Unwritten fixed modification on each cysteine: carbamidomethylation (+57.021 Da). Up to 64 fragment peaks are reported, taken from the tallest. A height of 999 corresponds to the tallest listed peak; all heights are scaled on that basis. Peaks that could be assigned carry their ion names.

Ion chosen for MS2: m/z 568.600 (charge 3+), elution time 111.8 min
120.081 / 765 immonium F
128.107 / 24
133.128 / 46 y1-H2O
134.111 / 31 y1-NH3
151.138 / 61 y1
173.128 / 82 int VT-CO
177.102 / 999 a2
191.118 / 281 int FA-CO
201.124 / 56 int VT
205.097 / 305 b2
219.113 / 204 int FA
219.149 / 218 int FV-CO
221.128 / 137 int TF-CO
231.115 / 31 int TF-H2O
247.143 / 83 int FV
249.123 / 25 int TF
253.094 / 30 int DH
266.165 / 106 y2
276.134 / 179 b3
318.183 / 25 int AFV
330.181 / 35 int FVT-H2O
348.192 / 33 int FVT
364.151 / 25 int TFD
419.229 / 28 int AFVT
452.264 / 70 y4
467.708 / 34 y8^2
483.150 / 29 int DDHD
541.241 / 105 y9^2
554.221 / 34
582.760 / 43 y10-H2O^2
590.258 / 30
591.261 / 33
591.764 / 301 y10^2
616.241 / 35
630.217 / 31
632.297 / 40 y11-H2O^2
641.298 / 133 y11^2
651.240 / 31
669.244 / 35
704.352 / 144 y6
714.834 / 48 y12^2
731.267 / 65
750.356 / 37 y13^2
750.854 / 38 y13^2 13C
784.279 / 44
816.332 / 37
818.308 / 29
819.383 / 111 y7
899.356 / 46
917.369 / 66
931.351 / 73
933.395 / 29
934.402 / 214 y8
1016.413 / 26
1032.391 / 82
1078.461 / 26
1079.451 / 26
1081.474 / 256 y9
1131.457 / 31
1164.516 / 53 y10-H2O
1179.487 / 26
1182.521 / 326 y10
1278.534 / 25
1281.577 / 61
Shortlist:
  GFAFVTFDDHDSVDK[Label:2H(4)] (prob. 99%)
Modifications: a SILAC label on K15
Molecular formula: C77H102[2H]4N18O26
Matched intensity: 86%
Bond coverage: 11 of 14
Measured neutral mass: 1702.778 Da

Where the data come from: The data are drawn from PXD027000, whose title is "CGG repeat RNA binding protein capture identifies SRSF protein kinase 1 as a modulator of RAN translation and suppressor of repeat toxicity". Biological source: Homo sapiens. Conditions of this sample: strain: HEK293T; material: cells; extract: FLAG pull-down of PP7-tagged RNA. Digest: trypsin. Tandem mass spectra were obtained on Orbitrap Fusion by means of HCD fragmentation.